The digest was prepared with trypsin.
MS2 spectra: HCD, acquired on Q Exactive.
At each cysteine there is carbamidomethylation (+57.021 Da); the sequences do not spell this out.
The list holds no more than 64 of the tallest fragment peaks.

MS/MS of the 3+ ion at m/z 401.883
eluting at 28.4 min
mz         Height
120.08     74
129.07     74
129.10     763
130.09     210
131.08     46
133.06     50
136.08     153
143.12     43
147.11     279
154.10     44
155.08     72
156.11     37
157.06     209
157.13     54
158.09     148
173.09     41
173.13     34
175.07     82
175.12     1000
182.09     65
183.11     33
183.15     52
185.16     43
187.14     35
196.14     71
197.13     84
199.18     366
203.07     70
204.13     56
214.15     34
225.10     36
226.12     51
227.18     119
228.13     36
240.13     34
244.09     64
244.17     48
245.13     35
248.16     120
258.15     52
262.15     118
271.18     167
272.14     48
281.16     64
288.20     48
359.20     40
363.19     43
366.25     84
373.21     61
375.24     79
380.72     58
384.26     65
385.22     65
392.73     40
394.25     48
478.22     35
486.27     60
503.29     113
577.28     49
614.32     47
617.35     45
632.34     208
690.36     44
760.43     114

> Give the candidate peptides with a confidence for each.
* SDQLKEQLSR [very strong]

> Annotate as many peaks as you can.
y1-NH3+ at 158.09; a2+ at 175.07; y1+ at 175.12; b2+ at 203.07; y2-NH3+ at 245.13; y2+ at 262.15; y3+ at 375.24; y6++ at 380.72; y4-NH3+ at 486.27; y4+ at 503.29; y5-H2O+ at 614.32; y5+ at 632.34; y6+ at 760.43

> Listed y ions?
y1, y2, y3, y4, y5 and y6.

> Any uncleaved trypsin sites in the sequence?
1 missed, following K5.

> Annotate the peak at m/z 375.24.
The ion y3+ accounts for m/z 375.24: the last 3 residues (LSR), charge 1+.

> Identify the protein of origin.
Polymer-forming cytoskeletal protein (TDE_1707, Q73M04), residues 128 to 137.